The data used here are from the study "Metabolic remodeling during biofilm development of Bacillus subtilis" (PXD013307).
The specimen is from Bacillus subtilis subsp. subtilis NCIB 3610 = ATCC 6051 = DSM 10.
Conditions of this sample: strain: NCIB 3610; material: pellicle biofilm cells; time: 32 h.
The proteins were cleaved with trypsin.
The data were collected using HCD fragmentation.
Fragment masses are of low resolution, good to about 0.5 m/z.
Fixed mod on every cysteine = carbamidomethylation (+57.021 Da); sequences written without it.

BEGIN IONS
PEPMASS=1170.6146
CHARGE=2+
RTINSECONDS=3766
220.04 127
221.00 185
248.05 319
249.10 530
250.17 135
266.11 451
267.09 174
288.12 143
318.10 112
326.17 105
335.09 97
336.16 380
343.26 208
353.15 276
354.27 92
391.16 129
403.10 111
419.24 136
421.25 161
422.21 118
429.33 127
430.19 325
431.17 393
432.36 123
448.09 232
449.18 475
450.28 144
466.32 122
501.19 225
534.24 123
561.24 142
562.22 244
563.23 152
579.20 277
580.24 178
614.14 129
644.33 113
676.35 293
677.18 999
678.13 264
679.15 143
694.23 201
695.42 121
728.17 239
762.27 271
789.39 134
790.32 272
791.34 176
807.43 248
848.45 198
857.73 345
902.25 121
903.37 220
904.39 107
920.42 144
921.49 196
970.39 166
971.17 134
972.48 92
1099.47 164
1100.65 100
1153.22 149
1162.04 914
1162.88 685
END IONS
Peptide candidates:
- QHSLLDIISAYEIENLASPAR | near certain, 99%
PTMs: none
Cleavages seen: 13 of 20
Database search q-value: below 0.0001
Protein match: Sporulation kinase E (kinE, O31661)
Measured neutral mass: 2339.215 Da
Order taken from the database: Q1-H2, S9-Y11, I13-N15, P19-R21
Peak assignments: parent-H2O²⁺ = 1162.04; b2-NH3 = 249.10; b4-NH3 = 449.18; b2 = 266.11; b3-NH3 = 336.16; y4 = 430.19; b2-H2O = 248.05; b6-H2O = 676.35; b5 = 579.20; b3 = 353.15; b7-NH3 = 790.32; b7 = 807.43; b5-NH3 = 562.22; b4-H2O = 448.09; y5 = 501.19; b8-NH3 = 903.37; y3 = 343.26; b6 = 694.23; b7-NH3 13C = 791.34; y9 = 970.39; y10 = 1099.47; b8 = 920.42; b4-NH3 13C = 450.28; b5-H2O = 561.24; b7-H2O = 789.39; y6 = 614.14; b4 = 466.32; b8-NH3 13C = 904.39; y3-NH3 = 326.17; y10 13C = 1100.65; b3-H2O = 335.09; b3 13C = 354.27